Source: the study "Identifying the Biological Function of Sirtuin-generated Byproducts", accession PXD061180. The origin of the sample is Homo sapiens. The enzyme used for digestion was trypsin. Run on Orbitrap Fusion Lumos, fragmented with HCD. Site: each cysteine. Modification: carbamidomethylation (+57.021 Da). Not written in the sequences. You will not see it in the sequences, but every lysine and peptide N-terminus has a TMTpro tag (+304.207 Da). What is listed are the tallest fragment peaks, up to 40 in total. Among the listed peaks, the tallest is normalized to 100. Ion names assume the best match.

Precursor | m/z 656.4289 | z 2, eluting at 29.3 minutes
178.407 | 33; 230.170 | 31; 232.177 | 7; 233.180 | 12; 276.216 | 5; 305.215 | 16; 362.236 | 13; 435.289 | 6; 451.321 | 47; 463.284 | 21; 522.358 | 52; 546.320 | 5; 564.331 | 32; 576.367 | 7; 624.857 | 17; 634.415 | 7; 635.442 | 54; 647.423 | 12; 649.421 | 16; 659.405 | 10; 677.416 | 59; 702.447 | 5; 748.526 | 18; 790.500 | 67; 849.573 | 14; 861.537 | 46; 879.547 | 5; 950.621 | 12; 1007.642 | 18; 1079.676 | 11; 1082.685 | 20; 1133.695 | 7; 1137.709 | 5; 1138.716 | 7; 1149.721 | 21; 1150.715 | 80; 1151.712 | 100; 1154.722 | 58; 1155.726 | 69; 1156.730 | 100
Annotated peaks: y1 (451.321), y2 (522.358), y3 (635.442), y4 (748.526), y5 (849.573), y6 (950.621), b1 (362.236), b2 (463.284), b3 (564.331), b4 (677.416), b5 (790.500), b6 (861.537), b3-H2O (546.320), b4-H2O (659.405), a2 (435.289), a4 (649.421), precursor-H2O++ (647.423), tag ion (305.215)
Peptide matches:
- GTTILAK (0.80)
- GTTIIAK (0.15)
Mass alone cannot separate the I and L versions.